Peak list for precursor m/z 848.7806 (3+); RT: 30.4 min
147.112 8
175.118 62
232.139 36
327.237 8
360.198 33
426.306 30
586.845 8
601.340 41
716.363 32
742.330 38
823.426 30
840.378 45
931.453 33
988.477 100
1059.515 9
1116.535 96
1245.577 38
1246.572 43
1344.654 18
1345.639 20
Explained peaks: 175.12 is y1 +R | 232.14 is y2 +G | 360.20 is y3 +Q | 601.34 is y5 +QI | 716.36 is y6 +D | 931.45 is y8 +SQ | 988.48 is y9 +G | 1059.52 is y10 +A | 1116.54 is y11 +G | 1245.58 is y12 +E | 1344.65 is y13 +V | 327.24 is b3 +KVV | 426.31 is b4 +V | 1246.57 is y12 isotope
Interpretation: KVVVTKDDTTIVEGAGSQDQIQGR 0.99
Mods: none; Chemical formula: C106H182N32O40; Error: +0.3 ppm; Matched intensity: 80%; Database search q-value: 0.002; Measured neutral mass: 2543.320 Da; Order taken from the database: K1-V3, T5-I11, S17-Q18, Q20-I21

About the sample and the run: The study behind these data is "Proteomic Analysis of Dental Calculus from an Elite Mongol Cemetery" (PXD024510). enzyme=trypsin. The instrument used was Q Exactive.